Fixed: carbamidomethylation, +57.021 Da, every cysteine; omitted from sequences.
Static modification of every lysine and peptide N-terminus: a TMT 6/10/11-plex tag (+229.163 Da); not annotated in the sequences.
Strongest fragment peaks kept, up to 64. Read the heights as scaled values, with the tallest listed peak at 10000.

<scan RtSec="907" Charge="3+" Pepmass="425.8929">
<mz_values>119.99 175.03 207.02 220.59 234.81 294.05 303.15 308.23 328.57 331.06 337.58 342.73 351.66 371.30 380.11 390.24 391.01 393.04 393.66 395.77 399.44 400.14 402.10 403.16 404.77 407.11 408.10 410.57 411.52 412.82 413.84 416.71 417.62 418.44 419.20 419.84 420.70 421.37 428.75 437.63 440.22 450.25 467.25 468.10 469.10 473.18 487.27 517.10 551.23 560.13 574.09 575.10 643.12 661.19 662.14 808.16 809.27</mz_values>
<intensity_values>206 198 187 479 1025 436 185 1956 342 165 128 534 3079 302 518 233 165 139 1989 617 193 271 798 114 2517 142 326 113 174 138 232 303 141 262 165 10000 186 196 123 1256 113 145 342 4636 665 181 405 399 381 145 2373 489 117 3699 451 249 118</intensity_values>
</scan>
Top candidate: THFSGDVQR - 99%
Modifications: only the fixed ones
Calculated mass: 1274.6570 Da
Share of listed intensity explained: 78%
Backbone bonds with an ion: 7 of 8
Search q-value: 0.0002
Precursor neutral mass: 1274.657 Da
Peaks accounted for:
| m/z | ion |
|---|---|
| 119.99 | F immonium |
| 234.81 | b2²⁺ |
| 308.23 | b3²⁺ |
| 351.66 | b4²⁺ |
| 380.11 | b5²⁺ |
| 402.10 | y3 |
| 403.16 | y3 isotope |
| 404.77 | y7²⁺ |
| 419.84 | precursor-H2O³⁺ |
| 437.63 | b6²⁺ |
| 468.10 | b2 |
| 469.10 | b2 isotope |
| 487.27 | b7²⁺ |
| 517.10 | y4 |
| 551.23 | b8²⁺ |
| 574.09 | y5 |
| 575.10 | y5 isotope |
| 661.19 | y6 |
| 662.14 | y6 isotope |
| 808.16 | y7 |
| 809.27 | y7 isotope |

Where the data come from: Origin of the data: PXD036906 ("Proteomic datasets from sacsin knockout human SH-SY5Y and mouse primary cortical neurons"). Sample source (organism): Mus musculus. Enzymatic digestion was performed using trypsin. Precursor fragmentation: CID. MS2 resolution: low (0.5 m/z tolerance).